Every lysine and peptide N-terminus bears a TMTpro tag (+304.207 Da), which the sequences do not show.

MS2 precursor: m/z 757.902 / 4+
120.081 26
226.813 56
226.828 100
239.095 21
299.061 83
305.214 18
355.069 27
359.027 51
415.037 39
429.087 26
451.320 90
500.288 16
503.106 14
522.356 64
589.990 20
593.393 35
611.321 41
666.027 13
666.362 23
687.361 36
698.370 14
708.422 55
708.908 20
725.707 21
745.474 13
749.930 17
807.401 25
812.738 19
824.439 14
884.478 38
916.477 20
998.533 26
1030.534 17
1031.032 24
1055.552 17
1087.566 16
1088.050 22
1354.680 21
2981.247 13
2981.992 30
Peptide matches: {"KYRPETDM[+15.9949]ADLDNFDAAK": "90%"}
PTMs: oxidation on M8; Theoretical neutral mass: 3027.5793 Da; Share of listed intensity explained: 38%; Cleavages seen: 7 of 17; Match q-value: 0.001; Residues the ladder does not order: K1-D7, M8-D10, L11-D12, N13-F14
Ions assigned:
immonium F	120.081
cleaved tag	305.214
y1	451.320
b7^3	500.288
y2	522.356
y3	593.393
b10^3	611.321
b12^3	687.361
y4	708.422
b7^2	749.930
b15^3	812.738
b10^2	916.477
b12^2	1030.534
b12^2 13C	1031.032

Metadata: The sample was digested using trypsin. Instrument | Orbitrap Fusion Lumos.